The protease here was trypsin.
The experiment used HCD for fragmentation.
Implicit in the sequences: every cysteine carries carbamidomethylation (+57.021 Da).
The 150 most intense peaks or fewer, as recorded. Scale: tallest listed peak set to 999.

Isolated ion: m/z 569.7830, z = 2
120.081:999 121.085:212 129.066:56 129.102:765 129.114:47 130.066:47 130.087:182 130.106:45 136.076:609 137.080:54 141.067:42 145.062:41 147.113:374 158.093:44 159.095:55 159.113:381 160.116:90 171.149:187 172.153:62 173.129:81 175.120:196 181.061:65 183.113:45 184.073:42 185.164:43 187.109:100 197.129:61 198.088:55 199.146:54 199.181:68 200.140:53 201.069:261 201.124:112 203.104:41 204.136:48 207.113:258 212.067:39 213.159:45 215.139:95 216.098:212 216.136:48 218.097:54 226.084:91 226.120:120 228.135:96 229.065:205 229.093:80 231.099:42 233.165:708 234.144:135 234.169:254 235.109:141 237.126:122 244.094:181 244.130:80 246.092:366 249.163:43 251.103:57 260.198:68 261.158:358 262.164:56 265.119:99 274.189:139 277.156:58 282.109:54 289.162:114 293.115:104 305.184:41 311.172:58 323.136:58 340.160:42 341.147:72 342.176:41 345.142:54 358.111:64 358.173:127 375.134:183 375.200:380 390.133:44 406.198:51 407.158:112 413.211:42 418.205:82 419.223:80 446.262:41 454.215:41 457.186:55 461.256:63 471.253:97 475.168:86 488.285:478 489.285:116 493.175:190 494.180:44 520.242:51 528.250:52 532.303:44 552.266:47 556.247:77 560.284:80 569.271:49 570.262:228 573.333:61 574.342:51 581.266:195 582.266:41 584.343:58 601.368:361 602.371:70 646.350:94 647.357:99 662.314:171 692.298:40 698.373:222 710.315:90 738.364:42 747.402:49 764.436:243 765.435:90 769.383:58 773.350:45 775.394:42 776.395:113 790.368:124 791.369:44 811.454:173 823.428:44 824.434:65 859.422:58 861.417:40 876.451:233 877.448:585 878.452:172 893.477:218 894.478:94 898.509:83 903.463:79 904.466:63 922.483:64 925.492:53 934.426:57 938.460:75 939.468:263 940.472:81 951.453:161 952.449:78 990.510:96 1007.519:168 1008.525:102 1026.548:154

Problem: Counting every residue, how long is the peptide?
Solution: The peptide is 9 residues long.

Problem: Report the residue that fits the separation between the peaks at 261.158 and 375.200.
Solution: The two peaks differ by 114.042; this matches asparagine (N), residue mass 114.043.

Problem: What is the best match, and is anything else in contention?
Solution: MNEYILNNK (prob. 99%)

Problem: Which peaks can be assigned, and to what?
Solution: 129.102 y1-H2O, 130.087 y1-NH3, 136.076 immonium Y, 137.080 immonium Y isotope, 147.113 y1, 218.097 a2, 229.065 b2-NH3, 244.130 y2-NH3, 246.092 b2, 261.158 y2, 262.164 y2 isotope, 342.176 int LNN, 358.111 b3-NH3, 358.173 y3-NH3, 375.134 b3, 375.200 y3, 406.198 int EYI, 407.158 int NEY, 471.253 y4-NH3, 488.285 y4, 489.285 y4 isotope, 520.242 int NEYI, 584.343 y5-NH3, 601.368 y5, 602.371 y5 isotope, 747.402 y6-NH3, 764.436 y6, 765.435 y6 isotope, 876.451 y7-NH3, 893.477 y7, 894.478 y7 isotope, 1007.519 y8, 1008.525 y8 isotope
Probable second peptide in the scan: FITENLNASK, charge 2, m/z 568.80; its peaks: 234.144 y2, 305.184 y3, 419.223 y4, 646.350 y6, 775.394 y7, 903.463 b8